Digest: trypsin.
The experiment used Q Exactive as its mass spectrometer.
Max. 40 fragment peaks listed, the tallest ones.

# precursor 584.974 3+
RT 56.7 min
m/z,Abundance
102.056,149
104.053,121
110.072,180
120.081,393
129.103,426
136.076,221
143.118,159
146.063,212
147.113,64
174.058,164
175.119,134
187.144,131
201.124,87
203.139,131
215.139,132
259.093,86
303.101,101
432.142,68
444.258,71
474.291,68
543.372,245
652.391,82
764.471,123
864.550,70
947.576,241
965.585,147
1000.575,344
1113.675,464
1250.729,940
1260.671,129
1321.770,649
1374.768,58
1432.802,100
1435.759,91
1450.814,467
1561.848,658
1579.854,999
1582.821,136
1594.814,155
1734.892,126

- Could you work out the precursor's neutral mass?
  Neutral mass = 3 × (m/z − 1.00728) = 1751.900 Da.

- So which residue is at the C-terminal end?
  Residue: arginine (R).

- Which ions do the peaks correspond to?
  [(175.119, "y1"), (543.372, "y4"), (444.258, "y8²⁺"), (1113.675, "y10"), (1250.729, "y11"), (1321.770, "y12"), (1450.814, "y13"), (1579.854, "y14"), (174.058, "b1"), (303.101, "b2"), (432.142, "b3"), (1432.802, "y13-H2O"), (1561.848, "y14-H2O"), (146.063, "a1"), (201.124, "internal-LS"), (259.093, "internal-EE"), (102.056, "imm. E"), (104.053, "imm. M"), (110.072, "imm. H")]

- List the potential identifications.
  [Acetyl]-MEEAHLLSAADVLRR - firm